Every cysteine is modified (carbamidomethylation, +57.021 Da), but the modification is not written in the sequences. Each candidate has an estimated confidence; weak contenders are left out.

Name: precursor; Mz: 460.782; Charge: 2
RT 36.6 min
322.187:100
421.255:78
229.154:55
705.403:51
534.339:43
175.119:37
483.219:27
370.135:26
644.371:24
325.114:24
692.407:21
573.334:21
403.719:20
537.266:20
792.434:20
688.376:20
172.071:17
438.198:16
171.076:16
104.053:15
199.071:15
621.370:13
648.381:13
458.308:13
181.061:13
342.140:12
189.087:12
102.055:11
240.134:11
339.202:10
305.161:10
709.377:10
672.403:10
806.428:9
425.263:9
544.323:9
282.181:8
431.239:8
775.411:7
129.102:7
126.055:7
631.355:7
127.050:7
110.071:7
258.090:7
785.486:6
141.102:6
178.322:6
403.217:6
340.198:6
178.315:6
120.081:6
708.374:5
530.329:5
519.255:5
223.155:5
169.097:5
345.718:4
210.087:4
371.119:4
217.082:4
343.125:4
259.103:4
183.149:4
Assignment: APNKPLAPL
ID confidence: 55%
Other contenders: none in contention
Explained peaks: 141.102 a2; 169.097 b2; 229.154 y2; 282.181 y3-H2O; 425.263 y8²⁺; 621.370 b6; 692.407 b7

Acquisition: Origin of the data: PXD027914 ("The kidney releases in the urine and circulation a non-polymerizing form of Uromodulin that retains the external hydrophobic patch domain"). The study asks whether a non-polymerizing form of uromodulin that keeps the external hydrophobic patch (THP+EHP) exists in urine and serum. Uromodulin was immunoprecipitated from human urine (after removing polymerizing THP) or from serum and digested with trypsin or chymotrypsin to map its C terminus by LC-MS/MS with different fragmentation modes. Conditions of this sample: organism: Homo sapiens; method: Orbitrap Fusion Lumos, trypsin digest, EThcD. The protease used was trypsin. Precursor fragmentation: HCD.